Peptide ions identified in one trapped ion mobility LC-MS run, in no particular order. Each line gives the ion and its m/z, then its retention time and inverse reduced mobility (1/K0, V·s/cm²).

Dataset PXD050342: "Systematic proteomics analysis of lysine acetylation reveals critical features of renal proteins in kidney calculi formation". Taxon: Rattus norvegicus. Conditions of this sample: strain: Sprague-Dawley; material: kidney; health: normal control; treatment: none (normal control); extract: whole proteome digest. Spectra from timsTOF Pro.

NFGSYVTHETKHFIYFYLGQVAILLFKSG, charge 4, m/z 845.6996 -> 1/K0 0.955, RT 84.7 min
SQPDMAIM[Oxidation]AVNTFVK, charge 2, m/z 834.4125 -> 1/K0 1.089, RT 66.3 min
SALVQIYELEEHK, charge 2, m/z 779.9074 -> 1/K0 1.082, RT 53.8 min
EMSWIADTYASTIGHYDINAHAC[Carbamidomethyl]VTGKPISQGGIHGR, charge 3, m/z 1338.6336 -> 1/K0 1.268, RT 65.6 min
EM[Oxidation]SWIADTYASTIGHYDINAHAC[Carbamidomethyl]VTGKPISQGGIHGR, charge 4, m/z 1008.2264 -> 1/K0 1.181, RT 60.8 min
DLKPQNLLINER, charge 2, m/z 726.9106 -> 1/K0 1.031, RT 46.8 min
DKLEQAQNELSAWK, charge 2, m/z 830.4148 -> 1/K0 1.085, RT 44.3 min
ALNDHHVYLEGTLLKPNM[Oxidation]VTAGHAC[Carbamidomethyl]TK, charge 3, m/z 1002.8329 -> 1/K0 1.123, RT 37.1 min
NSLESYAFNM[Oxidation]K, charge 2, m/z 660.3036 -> 1/K0 0.971, RT 42.1 min
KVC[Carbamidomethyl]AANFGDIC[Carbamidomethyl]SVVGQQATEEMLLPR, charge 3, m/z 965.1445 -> 1/K0 1.072, RT 77.1 min
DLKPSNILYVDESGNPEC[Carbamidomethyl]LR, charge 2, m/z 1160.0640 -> 1/K0 1.264, RT 59.6 min
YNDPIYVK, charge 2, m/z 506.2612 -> 1/K0 0.865, RT 28.2 min
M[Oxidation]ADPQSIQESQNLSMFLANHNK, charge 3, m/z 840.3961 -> 1/K0 1.075, RT 56.9 min
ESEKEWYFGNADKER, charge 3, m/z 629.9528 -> 1/K0 0.922, RT 26.1 min
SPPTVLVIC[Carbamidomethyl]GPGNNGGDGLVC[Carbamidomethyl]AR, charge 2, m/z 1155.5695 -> 1/K0 1.261, RT 64.5 min
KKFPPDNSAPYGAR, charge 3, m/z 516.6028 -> 1/K0 0.850, RT 12.6 min
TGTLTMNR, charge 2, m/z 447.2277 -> 1/K0 0.816, RT 12.8 min
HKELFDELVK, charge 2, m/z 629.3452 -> 1/K0 0.960, RT 36.0 min
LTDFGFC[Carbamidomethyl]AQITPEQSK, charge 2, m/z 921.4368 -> 1/K0 1.129, RT 60.1 min
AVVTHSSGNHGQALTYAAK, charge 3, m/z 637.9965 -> 1/K0 0.892, RT 10.7 min
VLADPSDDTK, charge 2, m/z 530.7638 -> 1/K0 0.903, RT 11.8 min
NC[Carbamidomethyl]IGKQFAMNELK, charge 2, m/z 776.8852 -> 1/K0 1.101, RT 35.5 min
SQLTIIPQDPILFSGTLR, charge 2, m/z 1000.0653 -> 1/K0 1.221, RT 80.4 min
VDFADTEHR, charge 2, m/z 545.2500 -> 1/K0 0.908, RT 13.3 min
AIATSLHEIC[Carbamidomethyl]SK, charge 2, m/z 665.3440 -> 1/K0 1.026, RT 24.6 min
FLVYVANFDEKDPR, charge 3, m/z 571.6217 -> 1/K0 0.905, RT 57.7 min
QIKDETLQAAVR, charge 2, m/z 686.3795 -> 1/K0 0.999, RT 21.2 min
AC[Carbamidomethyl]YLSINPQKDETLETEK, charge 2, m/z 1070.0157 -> 1/K0 1.232, RT 40.6 min
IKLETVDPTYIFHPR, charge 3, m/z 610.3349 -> 1/K0 0.910, RT 62.2 min
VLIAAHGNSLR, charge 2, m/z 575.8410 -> 1/K0 0.967, RT 19.1 min
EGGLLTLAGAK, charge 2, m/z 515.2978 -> 1/K0 0.877, RT 47.5 min
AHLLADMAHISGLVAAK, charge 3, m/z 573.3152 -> 1/K0 0.933, RT 59.8 min
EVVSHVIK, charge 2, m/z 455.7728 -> 1/K0 0.842, RT 11.4 min
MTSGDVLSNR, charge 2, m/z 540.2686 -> 1/K0 0.893, RT 18.1 min
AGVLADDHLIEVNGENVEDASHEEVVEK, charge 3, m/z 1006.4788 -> 1/K0 1.201, RT 51.6 min
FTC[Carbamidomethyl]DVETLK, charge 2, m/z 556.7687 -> 1/K0 0.913, RT 28.9 min
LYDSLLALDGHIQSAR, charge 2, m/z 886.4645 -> 1/K0 1.222, RT 61.5 min
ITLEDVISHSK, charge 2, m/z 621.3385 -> 1/K0 0.966, RT 51.4 min
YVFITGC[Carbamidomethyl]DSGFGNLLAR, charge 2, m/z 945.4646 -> 1/K0 1.187, RT 78.8 min
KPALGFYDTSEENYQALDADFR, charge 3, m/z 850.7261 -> 1/K0 0.981, RT 64.7 min